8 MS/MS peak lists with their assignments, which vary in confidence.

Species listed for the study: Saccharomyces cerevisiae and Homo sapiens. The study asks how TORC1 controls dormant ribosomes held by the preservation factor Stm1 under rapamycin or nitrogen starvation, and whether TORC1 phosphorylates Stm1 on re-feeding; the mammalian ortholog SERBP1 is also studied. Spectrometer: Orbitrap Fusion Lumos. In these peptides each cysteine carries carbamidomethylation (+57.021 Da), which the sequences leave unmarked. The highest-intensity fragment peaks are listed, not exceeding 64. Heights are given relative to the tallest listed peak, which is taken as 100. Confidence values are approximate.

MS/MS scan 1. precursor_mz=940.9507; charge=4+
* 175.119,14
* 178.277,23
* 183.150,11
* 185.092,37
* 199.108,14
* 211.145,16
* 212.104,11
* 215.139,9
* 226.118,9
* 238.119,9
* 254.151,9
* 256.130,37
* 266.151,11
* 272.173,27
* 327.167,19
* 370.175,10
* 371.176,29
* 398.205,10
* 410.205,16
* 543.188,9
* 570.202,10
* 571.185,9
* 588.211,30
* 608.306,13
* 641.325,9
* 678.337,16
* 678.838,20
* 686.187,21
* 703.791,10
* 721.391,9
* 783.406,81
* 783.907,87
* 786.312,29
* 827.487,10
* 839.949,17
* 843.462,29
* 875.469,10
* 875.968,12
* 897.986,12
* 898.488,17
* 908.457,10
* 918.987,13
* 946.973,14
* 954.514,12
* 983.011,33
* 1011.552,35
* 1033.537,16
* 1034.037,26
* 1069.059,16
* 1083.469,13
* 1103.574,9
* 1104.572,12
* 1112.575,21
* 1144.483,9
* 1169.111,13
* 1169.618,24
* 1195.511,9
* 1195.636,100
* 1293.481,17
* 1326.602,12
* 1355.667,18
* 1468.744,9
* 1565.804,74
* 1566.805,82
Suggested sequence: TMS[+79.9663]DGNPTPTGATIISATGASALPLCPSPAPHSHLPR, moderate, 65% or T[+79.9663]MSDGNPTPTGATIISATGASALPLCPSPAPHSHLPR, very weak, 25%
Positional isomers that this scan does not fully resolve.
Neutral mass: 3759.774 Da
Peak labels under the best match:
* 175.119,14 (y1)
* 178.277,23 (unknown)
* 183.150,11 (internal-LP-CO)
* 185.092,37 (internal-PS)
* 199.108,14 (internal-PT)
* 211.145,16 (internal-LP)
* 212.104,11 (internal-NP)
* 215.139,9 (internal-TI)
* 226.118,9 (unknown)
* 238.119,9 (internal-PTG-H2O)
* 254.151,9 (unknown)
* 256.130,37 (internal-PTG)
* 266.151,11 (internal-PAP)
* 272.173,27 (y2)
* 327.167,19 (internal-PTGA)
* 370.175,10 (internal-GNPT)
* 371.176,29 (internal-PLC)
* 398.205,10 (unknown)
* 410.205,16 (internal-NPTP)
* 543.188,9 (unknown)
* 570.202,10 (unknown)
* 571.185,9 (unknown)
* 588.211,30 (b6-H3PO4)
* 608.306,13 (unknown)
* 641.325,9 (unknown)
* 678.337,16 (y12++)
* 678.838,20 (y12++ isotope)
* 686.187,21 (b6)
* 703.791,10 (unknown)
* 721.391,9 (unknown)
* 783.406,81 (y14++)
* 783.907,87 (y14++ isotope)
* 786.312,29 (b8-H3PO4)
* 827.487,10 (unknown)
* 839.949,17 (y15++)
* 843.462,29 (y7)
* 875.469,10 (y16++)
* 875.968,12 (y16++ isotope)
* 897.986,12 (unknown)
* 898.488,17 (unknown)
* 908.457,10 (unknown)
* 918.987,13 (y17++)
* 946.973,14 (unknown)
* 954.514,12 (unknown)
* 983.011,33 (y19++)
* 1011.552,35 (y9)
* 1033.537,16 (y20++)
* 1034.037,26 (y20++ isotope)
* 1069.059,16 (y21++)
* 1083.469,13 (unknown)
* 1103.574,9 (y22-H2O++)
* 1104.572,12 (unknown)
* 1112.575,21 (y22++)
* 1144.483,9 (unknown)
* 1169.111,13 (y23++)
* 1169.618,24 (y23++ isotope)
* 1195.511,9 (unknown)
* 1195.636,100 (y11)
* 1293.481,17 (b13-H2O)
* 1326.602,12 (b14-H3PO4)
* 1355.667,18 (y12)
* 1468.744,9 (y13)
* 1565.804,74 (y14)
* 1566.805,82 (y14 isotope)

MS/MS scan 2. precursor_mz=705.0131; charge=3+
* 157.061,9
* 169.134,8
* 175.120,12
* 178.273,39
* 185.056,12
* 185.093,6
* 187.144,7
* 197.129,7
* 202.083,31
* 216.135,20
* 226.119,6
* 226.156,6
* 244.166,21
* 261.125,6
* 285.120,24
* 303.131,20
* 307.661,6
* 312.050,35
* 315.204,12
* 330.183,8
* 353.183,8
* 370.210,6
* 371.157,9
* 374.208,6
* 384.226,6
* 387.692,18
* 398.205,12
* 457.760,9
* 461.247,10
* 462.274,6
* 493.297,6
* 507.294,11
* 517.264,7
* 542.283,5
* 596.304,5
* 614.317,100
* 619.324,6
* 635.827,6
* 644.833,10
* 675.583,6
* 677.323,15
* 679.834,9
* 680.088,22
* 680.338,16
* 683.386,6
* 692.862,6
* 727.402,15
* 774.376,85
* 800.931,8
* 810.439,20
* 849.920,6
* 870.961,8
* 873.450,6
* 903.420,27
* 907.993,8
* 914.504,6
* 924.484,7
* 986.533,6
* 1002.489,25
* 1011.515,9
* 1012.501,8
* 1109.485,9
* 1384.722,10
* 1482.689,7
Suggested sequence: SNTISKPYISNT[+79.9663]LPSDAPK, moderate, 70% or SNTISKPYIS[+79.9663]NTLPSDAPK, very weak, 25%
Positional isomers that this scan does not fully resolve.
Neutral mass: 2112.017 Da
Peak labels under the best match:
* 157.061,9 (unknown)
* 169.134,8 (unknown)
* 175.120,12 (unknown)
* 178.273,39 (unknown)
* 185.056,12 (b2-NH3)
* 185.093,6 (unknown)
* 187.144,7 (unknown)
* 197.129,7 (unknown)
* 202.083,31 (b2)
* 216.135,20 (unknown)
* 226.119,6 (unknown)
* 226.156,6 (y2-H2O)
* 244.166,21 (y2)
* 261.125,6 (unknown)
* 285.120,24 (b3-H2O)
* 303.131,20 (b3)
* 307.661,6 (y6++)
* 312.050,35 (unknown)
* 315.204,12 (y3)
* 330.183,8 (unknown)
* 353.183,8 (unknown)
* 370.210,6 (unknown)
* 371.157,9 (internal-PSDA)
* 374.208,6 (internal-PYI)
* 384.226,6 (unknown)
* 387.692,18 (unknown)
* 398.205,12 (b4-H2O)
* 457.760,9 (unknown)
* 461.247,10 (internal-PYIS)
* 462.274,6 (unknown)
* 493.297,6 (unknown)
* 507.294,11 (unknown)
* 517.264,7 (y5)
* 542.283,5 (unknown)
* 596.304,5 (y6-H2O)
* 614.317,100 (y6)
* 619.324,6 (unknown)
* 635.827,6 (unknown)
* 644.833,10 (b12-H3PO4++)
* 675.583,6 (unknown)
* 677.323,15 (unknown)
* 679.834,9 (unknown)
* 680.088,22 (unknown)
* 680.338,16 (unknown)
* 683.386,6 (unknown)
* 692.862,6 (y13-H3PO4++)
* 727.402,15 (y7)
* 774.376,85 (unknown)
* 800.931,8 (unknown)
* 810.439,20 (y8-H3PO4)
* 849.920,6 (unknown)
* 870.961,8 (unknown)
* 873.450,6 (b8-H2O)
* 903.420,27 (unknown)
* 907.993,8 (unknown)
* 914.504,6 (unknown)
* 924.484,7 (y9-H3PO4)
* 986.533,6 (b9-H2O)
* 1002.489,25 (unknown)
* 1011.515,9 (y10-H3PO4)
* 1012.501,8 (unknown)
* 1109.485,9 (y10)
* 1384.722,10 (y13-H3PO4)
* 1482.689,7 (y13)

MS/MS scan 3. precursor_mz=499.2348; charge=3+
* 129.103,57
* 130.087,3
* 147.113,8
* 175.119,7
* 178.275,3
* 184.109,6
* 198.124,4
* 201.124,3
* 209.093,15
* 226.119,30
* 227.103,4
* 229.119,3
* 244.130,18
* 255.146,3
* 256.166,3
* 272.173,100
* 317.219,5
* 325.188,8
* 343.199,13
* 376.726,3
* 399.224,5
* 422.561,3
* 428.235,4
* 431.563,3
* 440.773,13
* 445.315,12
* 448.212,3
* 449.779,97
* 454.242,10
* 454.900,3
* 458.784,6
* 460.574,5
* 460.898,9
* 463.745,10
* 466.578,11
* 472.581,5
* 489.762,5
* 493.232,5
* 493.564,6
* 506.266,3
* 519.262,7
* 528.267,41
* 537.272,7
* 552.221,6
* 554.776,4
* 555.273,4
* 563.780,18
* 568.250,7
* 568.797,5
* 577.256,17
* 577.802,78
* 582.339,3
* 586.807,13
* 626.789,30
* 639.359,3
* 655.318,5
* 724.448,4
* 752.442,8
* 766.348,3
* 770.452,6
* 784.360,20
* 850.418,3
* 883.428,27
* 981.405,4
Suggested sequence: DKVEENSVRS[+79.9663]PR, strong, 95%
Modifications: phosphorylation on S10; Monoisotopic mass: 1494.6828 Da; Share of listed intensity explained: 51%; Neutral mass: 1494.683 Da
Peak labels:
* 129.103,57 (unknown)
* 130.087,3 (unknown)
* 147.113,8 (unknown)
* 175.119,7 (y1)
* 178.275,3 (unknown)
* 184.109,6 (unknown)
* 198.124,4 (unknown)
* 201.124,3 (internal-VE-CO)
* 209.093,15 (unknown)
* 226.119,30 (b2-H2O)
* 227.103,4 (b2-NH3)
* 229.119,3 (internal-VE)
* 244.130,18 (b2)
* 255.146,3 (y2-NH3)
* 256.166,3 (unknown)
* 272.173,100 (y2)
* 317.219,5 (unknown)
* 325.188,8 (b3-H2O)
* 343.199,13 (b3)
* 376.726,3 (unknown)
* 399.224,5 (y7-H3PO4++)
* 422.561,3 (unknown)
* 428.235,4 (unknown)
* 431.563,3 (unknown)
* 440.773,13 (unknown)
* 445.315,12 (unknown)
* 448.212,3 (y7++)
* 449.779,97 (unknown)
* 454.242,10 (unknown)
* 454.900,3 (unknown)
* 458.784,6 (unknown)
* 460.574,5 (unknown)
* 460.898,9 (y11+++)
* 463.745,10 (y8-H3PO4++)
* 466.578,11 (prec-H3PO4+++)
* 472.581,5 (unknown)
* 489.762,5 (unknown)
* 493.232,5 (prec-H2O+++)
* 493.564,6 (prec-NH3+++)
* 506.266,3 (unknown)
* 519.262,7 (unknown)
* 528.267,41 (y9-H3PO4++)
* 537.272,7 (unknown)
* 552.221,6 (unknown)
* 554.776,4 (unknown)
* 555.273,4 (unknown)
* 563.780,18 (b10-H3PO4++)
* 568.250,7 (y9-H2O++)
* 568.797,5 (unknown)
* 577.256,17 (y9++)
* 577.802,78 (y10-H3PO4++)
* 582.339,3 (unknown)
* 586.807,13 (unknown)
* 626.789,30 (y10++)
* 639.359,3 (unknown)
* 655.318,5 (unknown)
* 724.448,4 (unknown)
* 752.442,8 (unknown)
* 766.348,3 (unknown)
* 770.452,6 (unknown)
* 784.360,20 (unknown)
* 850.418,3 (unknown)
* 883.428,27 (unknown)
* 981.405,4 (unknown)

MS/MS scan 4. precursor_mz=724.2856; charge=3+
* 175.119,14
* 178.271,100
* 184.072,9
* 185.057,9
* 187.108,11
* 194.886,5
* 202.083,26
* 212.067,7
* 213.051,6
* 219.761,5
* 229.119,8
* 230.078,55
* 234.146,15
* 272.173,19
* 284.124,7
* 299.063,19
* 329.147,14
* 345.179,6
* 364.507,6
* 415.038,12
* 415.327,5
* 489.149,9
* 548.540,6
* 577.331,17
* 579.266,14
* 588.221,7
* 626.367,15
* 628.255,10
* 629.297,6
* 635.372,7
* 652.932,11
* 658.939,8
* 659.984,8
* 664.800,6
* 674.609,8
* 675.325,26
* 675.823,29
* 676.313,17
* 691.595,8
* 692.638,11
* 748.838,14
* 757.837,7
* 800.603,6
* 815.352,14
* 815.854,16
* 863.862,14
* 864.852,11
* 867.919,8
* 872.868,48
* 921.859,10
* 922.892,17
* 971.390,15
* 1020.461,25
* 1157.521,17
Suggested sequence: none found
Neutral mass: 2169.835 Da

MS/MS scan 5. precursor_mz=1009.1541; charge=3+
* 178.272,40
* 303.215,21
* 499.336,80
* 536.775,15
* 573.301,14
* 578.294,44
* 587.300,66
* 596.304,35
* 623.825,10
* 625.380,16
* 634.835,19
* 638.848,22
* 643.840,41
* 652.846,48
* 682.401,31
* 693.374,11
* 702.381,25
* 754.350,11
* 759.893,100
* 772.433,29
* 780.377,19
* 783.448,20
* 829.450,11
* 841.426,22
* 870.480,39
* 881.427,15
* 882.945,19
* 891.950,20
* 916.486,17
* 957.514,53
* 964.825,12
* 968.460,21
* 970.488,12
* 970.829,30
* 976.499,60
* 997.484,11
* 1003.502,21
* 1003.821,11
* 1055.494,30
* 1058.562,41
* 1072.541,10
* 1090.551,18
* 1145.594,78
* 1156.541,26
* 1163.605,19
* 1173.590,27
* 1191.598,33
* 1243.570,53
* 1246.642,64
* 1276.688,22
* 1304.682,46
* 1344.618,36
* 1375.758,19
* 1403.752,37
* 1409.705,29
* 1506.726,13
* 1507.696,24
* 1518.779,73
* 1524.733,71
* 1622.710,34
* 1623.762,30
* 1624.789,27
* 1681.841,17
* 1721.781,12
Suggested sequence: RKVTGTEGSSSTLVDYTSTSSTGGS[+79.9663]PVRK, very strong, 99%
Modifications: phosphorylation on S25; Monoisotopic mass: 3024.4401 Da; Share of listed intensity explained: 85%; Neutral mass: 3024.440 Da
Peak labels:
* 178.272,40 (unknown)
* 303.215,21 (y2)
* 499.336,80 (y4)
* 536.775,15 (b11-H2O++)
* 573.301,14 (y12-H3PO4++)
* 578.294,44 (unknown)
* 587.300,66 (b12-H2O++)
* 596.304,35 (b12++)
* 623.825,10 (y13-H3PO4++)
* 625.380,16 (b6-H2O)
* 634.835,19 (unknown)
* 638.848,22 (unknown)
* 643.840,41 (b13-H2O++)
* 652.846,48 (b13++)
* 682.401,31 (y7-H3PO4)
* 693.374,11 (b14-H2O++)
* 702.381,25 (b14++)
* 754.350,11 (y14++)
* 759.893,100 (b15++)
* 772.433,29 (b7)
* 780.377,19 (y7)
* 783.448,20 (y8-H3PO4)
* 829.450,11 (b8)
* 841.426,22 (b16++)
* 870.480,39 (y9-H3PO4)
* 881.427,15 (y8)
* 882.945,19 (b17-H2O++)
* 891.950,20 (b17++)
* 916.486,17 (b9)
* 957.514,53 (y10-H3PO4)
* 964.825,12 (unknown)
* 968.460,21 (y9)
* 970.488,12 (unknown)
* 970.829,30 (unknown)
* 976.499,60 (prec-H3PO4+++)
* 997.484,11 (unknown)
* 1003.502,21 (unknown)
* 1003.821,11 (unknown)
* 1055.494,30 (y10)
* 1058.562,41 (y11-H3PO4)
* 1072.541,10 (b11-H2O)
* 1090.551,18 (b11)
* 1145.594,78 (y12-H3PO4)
* 1156.541,26 (y11)
* 1163.605,19 (a12)
* 1173.590,27 (b12-H2O)
* 1191.598,33 (b12)
* 1243.570,53 (y12)
* 1246.642,64 (y13-H3PO4)
* 1276.688,22 (a13)
* 1304.682,46 (b13)
* 1344.618,36 (y13)
* 1375.758,19 (a14)
* 1403.752,37 (b14)
* 1409.705,29 (y14-H3PO4)
* 1506.726,13 (unknown)
* 1507.696,24 (y14)
* 1518.779,73 (b15)
* 1524.733,71 (y15-H3PO4)
* 1622.710,34 (y15)
* 1623.762,30 (unknown)
* 1624.789,27 (unknown)
* 1681.841,17 (b16)
* 1721.781,12 (y16)

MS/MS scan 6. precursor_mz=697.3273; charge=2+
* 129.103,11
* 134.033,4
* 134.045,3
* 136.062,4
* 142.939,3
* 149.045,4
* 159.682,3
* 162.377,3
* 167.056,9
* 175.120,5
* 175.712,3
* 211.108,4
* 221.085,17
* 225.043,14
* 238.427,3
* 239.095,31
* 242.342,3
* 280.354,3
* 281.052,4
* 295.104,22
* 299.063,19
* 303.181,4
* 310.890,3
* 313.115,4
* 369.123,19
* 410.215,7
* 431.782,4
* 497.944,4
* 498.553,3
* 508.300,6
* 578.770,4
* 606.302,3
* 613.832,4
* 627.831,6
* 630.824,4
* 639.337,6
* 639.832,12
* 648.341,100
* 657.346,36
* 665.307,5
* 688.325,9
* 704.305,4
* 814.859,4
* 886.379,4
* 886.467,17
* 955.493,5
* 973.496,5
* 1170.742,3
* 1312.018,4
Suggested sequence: unidentified
Neutral mass: 1392.640 Da

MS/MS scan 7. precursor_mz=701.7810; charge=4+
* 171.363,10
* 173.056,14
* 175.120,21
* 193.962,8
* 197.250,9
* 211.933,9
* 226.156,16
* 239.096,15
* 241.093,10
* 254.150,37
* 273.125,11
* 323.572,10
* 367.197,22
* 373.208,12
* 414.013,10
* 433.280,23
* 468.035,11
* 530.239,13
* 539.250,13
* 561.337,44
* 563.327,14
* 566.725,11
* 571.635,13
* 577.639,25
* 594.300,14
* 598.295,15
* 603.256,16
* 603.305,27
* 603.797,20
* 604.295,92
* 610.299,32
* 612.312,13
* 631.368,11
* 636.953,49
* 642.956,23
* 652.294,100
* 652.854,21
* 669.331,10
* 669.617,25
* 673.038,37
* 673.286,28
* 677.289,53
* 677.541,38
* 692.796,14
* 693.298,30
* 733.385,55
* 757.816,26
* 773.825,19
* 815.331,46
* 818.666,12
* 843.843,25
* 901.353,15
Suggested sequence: no confident match
Neutral mass: 2803.095 Da

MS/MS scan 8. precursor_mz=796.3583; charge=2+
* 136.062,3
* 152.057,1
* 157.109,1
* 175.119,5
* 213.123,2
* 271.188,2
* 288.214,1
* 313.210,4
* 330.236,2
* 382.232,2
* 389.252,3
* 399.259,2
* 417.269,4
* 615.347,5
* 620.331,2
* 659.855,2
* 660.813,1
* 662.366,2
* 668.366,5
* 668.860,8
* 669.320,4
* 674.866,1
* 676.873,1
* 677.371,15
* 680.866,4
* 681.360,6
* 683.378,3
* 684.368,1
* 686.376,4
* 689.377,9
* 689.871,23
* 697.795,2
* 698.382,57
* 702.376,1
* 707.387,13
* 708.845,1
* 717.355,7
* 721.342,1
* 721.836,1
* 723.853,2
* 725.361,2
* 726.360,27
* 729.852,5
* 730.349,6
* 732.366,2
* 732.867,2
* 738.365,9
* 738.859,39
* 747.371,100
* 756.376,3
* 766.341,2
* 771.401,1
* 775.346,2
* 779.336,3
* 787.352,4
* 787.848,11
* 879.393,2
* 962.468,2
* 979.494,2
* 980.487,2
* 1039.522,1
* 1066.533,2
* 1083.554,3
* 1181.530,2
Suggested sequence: RRS[+79.9663]SRS[+79.9663]SPELTR, very weak, 30% or RRS[+79.9663]SRSS[+79.9663]PELTR, very weak, 25% or RRSS[+79.9663]RS[+79.9663]SPELTR, very weak, 15% or RRSS[+79.9663]RSS[+79.9663]PELTR, very weak, 15%
Positional isomers that this scan does not fully resolve.
Neutral mass: 1590.702 Da
Peak labels under the best match:
* 136.062,3 (unknown)
* 152.057,1 (unknown)
* 157.109,1 (y1-H2O)
* 175.119,5 (y1)
* 213.123,2 (unknown)
* 271.188,2 (unknown)
* 288.214,1 (unknown)
* 313.210,4 (b2)
* 330.236,2 (unknown)
* 382.232,2 (b3-H3PO4)
* 389.252,3 (y3)
* 399.259,2 (unknown)
* 417.269,4 (unknown)
* 615.347,5 (y5)
* 620.331,2 (unknown)
* 659.855,2 (unknown)
* 660.813,1 (unknown)
* 662.366,2 (unknown)
* 668.366,5 (unknown)
* 668.860,8 (unknown)
* 669.320,4 (y11-H3PO4++)
* 674.866,1 (unknown)
* 676.873,1 (unknown)
* 677.371,15 (unknown)
* 680.866,4 (unknown)
* 681.360,6 (unknown)
* 683.378,3 (unknown)
* 684.368,1 (y6-H2O)
* 686.376,4 (unknown)
* 689.377,9 (unknown)
* 689.871,23 (unknown)
* 697.795,2 (unknown)
* 698.382,57 (unknown)
* 702.376,1 (y6)
* 707.387,13 (unknown)
* 708.845,1 (unknown)
* 717.355,7 (unknown)
* 721.342,1 (unknown)
* 721.836,1 (unknown)
* 723.853,2 (unknown)
* 725.361,2 (unknown)
* 726.360,27 (unknown)
* 729.852,5 (unknown)
* 730.349,6 (unknown)
* 732.366,2 (unknown)
* 732.867,2 (unknown)
* 738.365,9 (unknown)
* 738.859,39 (unknown)
* 747.371,100 (prec-H3PO4++)
* 756.376,3 (unknown)
* 766.341,2 (unknown)
* 771.401,1 (y7-H3PO4)
* 775.346,2 (unknown)
* 779.336,3 (unknown)
* 787.352,4 (prec-H2O++)
* 787.848,11 (prec-NH3++)
* 879.393,2 (b7-H3PO4)
* 962.468,2 (unknown)
* 979.494,2 (unknown)
* 980.487,2 (unknown)
* 1039.522,1 (unknown)
* 1066.533,2 (unknown)
* 1083.554,3 (unknown)
* 1181.530,2 (y10-H3PO4)